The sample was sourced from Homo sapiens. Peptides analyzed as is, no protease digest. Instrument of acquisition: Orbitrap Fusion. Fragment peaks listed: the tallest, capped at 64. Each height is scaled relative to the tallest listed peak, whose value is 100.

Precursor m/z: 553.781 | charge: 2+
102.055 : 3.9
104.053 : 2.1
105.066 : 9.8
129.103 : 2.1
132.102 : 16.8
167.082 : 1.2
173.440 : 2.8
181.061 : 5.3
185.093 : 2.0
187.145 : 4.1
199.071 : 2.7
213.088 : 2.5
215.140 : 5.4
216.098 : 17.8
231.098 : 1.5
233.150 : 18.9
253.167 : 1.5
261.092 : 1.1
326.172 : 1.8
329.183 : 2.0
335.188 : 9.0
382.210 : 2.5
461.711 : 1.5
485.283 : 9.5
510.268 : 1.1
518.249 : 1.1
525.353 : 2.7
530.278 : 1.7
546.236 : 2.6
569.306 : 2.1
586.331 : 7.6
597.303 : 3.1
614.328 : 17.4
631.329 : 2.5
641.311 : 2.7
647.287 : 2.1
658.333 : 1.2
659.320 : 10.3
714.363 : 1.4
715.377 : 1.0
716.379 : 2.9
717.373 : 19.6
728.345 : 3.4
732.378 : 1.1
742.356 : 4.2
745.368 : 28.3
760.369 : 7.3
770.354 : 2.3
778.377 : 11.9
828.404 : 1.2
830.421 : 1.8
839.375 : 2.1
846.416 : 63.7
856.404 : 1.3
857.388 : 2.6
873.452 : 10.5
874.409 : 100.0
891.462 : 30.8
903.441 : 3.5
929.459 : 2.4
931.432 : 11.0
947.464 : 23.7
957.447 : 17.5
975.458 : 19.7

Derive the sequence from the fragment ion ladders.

The uncharged mass of the precursor at m/z 553.781 (2+) is 1105.547 Da.

Reading from the C-terminal end, the y series starts at water plus a proton (19.018):
y1 132.102: +113.084 = L/I
y2 233.150: +101.048 = T
y(n) 778.377: +545.227 = an unresolved gap
y(n) 891.462: +113.085 = L/I
Going from the last y ion to the whole peptide (MH+): 215.09 = a gap that could be N + T, or Q + S

Stepping through the b ions from the N-terminus, beginning from a proton (1.007):
b2 216.098: +215.091 = a gap that could be N + T, or Q + S
b3 329.183: +113.085 = L/I
b4 485.283: +156.100 = R
b5 614.328: +129.045 = E
b6 745.368: +131.040 = M
b7 874.409: +129.041 = E
b8 975.458: +101.049 = T
Whole peptide (MH+, less water) minus the last b ion: 113.09 = L/I

So far the sequence reads (215.091 Da)LREMETL, with masses in place of the unread parts. Leu and Ile weigh the same, so both are written L.

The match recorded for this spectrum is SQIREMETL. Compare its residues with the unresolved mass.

The gap of 215.091 is SQ, calculated 215.091.
Total: 1105.544 Da calculated, 1105.547 Da from the precursor.

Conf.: 99%
Peak identities: 102.055 imm. E; 104.053 imm. M; 132.102 y1; 199.071 b2-17; 213.088 internal ET-18; 215.140 y2-18; 216.098 b2; 231.098 internal ET; 233.150 y2; 261.092 internal EM; 329.183 b3; 485.283 b4; 510.268 y8^2; 530.278 internal IREM; 546.236 internal REME; 586.331 a5; 597.303 b5-17; 614.328 b5; 717.373 a6; 728.345 b6-17; 745.368 b6; 760.369 y6-18; 778.377 y6; 846.416 a7; 856.404 b7-18; 857.388 b7-17; 873.452 y7-18; 874.409 b7; 891.462 y7; 947.464 a8; 957.447 b8-18; 975.458 b8